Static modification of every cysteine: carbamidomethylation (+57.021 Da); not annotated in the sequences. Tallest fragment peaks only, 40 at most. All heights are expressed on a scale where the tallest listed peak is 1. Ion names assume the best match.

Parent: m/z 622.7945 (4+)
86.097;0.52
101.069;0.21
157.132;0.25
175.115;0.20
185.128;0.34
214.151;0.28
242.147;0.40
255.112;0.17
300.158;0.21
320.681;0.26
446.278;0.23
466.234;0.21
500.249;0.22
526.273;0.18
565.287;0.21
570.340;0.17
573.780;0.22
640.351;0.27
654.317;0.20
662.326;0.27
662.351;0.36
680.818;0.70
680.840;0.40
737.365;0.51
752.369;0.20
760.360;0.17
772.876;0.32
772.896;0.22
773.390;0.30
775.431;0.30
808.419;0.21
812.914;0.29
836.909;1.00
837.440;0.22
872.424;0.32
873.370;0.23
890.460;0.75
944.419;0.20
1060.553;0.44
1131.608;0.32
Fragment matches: y5 (640.351); y5++ (320.681); y8++ (500.249); y9++ (573.780); y11++ (680.818); y12++ (737.365); y13++ (772.896); y14++ (808.419); y15++ (836.909); y16++ (872.424); b2 (185.128); b10 (944.419); y4-NH3 (526.273); y6-NH3 (752.369); a2 (157.132); imm. L/I (86.097); imm. Q (101.069)
Likeliest peptide: ALQSGQCAGAALDVFTEEPPRDR (confidence 0.90)
Modifications: only the fixed ones; Precursor mass error: -13.0 ppm; Share of listed intensity explained: 47%; Backbone bonds with an ion: 10 of 22; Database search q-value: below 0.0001; Protein match: D-3-phosphoglycerate dehydrogenase (PHGDH, O43175); Organism: Homo sapiens; Neutral mass: 2487.149 Da; Order not fixed by the main ion series: A1-L2, Q3-C7, D13-V14, T16-E18, P19-R23

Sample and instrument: Biological source: Homo sapiens. The sample: strain: 201B7 induced pluripotent stem cell line (passage 32); material: cell lysate tryptic digest. The protease used was trypsin. Source instrument: TripleTOF 5600.